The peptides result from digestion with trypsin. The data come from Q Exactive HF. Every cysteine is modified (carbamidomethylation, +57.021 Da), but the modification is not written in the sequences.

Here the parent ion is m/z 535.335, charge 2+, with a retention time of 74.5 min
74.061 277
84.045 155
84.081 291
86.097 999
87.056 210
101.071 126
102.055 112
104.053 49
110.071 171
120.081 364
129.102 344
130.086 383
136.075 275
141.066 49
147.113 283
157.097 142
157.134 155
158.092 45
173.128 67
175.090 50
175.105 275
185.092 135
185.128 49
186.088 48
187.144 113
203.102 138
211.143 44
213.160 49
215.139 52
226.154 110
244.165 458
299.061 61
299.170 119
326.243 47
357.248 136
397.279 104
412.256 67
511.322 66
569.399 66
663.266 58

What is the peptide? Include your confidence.
#1 TTNAILVLPK (99%)

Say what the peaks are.
| m/z | ion |
|---|---|
| 74.061 | a1 |
| 84.081 | imm. K-NH3 |
| 86.097 | imm. L/I |
| 87.056 | imm. N |
| 129.102 | y1-H2O |
| 130.086 | y1-NH3 |
| 147.113 | y1 |
| 157.134 | int. AI-CO |
| 158.092 | int. NA-CO |
| 175.105 | a2 |
| 185.092 | b2-H2O |
| 185.128 | int. AI |
| 186.088 | int. NA |
| 203.102 | b2 |
| 211.143 | int. LP |
| 213.160 | int. LV |
| 226.154 | y2-H2O |
| 244.165 | y2 |
| 299.170 | int. NAI |
| 326.243 | int. ILV |
| 357.248 | y3 |
| 397.279 | int. AILV |
| 412.256 | int. NAIL |
| 569.399 | y5 |

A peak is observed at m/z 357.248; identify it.
m/z 357.248, ion y3, the last 3 residues (LPK), charge 1+.

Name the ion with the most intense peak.
m/z 86.097 is assigned as imm. L/I, that is, the immonium ion of leucine or isoleucine.

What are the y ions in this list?
y1, y2, y3 and y5.

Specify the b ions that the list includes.
b2.